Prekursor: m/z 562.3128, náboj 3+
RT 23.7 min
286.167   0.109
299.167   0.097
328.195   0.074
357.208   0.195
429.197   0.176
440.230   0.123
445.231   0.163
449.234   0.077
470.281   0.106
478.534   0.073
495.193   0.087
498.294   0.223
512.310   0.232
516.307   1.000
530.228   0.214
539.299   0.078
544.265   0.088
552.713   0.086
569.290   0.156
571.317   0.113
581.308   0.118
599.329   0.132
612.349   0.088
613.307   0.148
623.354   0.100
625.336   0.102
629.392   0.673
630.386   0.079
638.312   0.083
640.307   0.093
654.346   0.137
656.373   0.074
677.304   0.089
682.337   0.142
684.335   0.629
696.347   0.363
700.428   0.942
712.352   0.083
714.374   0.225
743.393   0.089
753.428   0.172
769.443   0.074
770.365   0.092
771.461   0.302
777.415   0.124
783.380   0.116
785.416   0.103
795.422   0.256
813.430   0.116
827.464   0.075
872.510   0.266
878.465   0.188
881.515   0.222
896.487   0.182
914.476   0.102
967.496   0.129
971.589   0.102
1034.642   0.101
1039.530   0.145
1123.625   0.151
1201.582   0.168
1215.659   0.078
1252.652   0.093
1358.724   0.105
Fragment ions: 516.307 = y5 | 629.392 = y6 +L | 700.428 = y7 +A | 771.461 = y8 +A | 872.510 = y9 +T | 971.589 = y10 +V | 1215.659 = y12 +ED | 286.167 = b3 +LAT | 470.281 = b5 +LA | 599.329 = b6 +E | 714.374 = b7 +D | 813.430 = b8 +V | 914.476 = b9 +T | 777.415 = b16^2+ | 299.167 = y3-H2O | 612.349 = y6-NH3 | 581.308 = b6-H2O | 696.347 = b7-H2O | 795.422 = b8-H2O | 896.487 = b9-H2O | 967.496 = b10-H2O | 328.195 = AKQ internal | 357.208 = ATLA internal | 429.197 = LAED internal | 630.386 = y6 13C
Best candidate: LATLAEDVTAALAKQGL - firm
Mass error: -14.3 ppm
Intensity explained: 53%
Species: Rattus norvegicus
Observed mass: 1683.917 Da
Order taken from the database: L1-T3, L4-A5, A13-G16

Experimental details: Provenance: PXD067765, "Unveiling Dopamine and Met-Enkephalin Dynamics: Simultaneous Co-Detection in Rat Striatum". Biological source: Rattus norvegicus. Conditions of this sample: material: striatal slice releasate; extract: C18 microbead capture. Note that the peptides were measured with no protease digestion. Instrument | timsTOF Pro 2.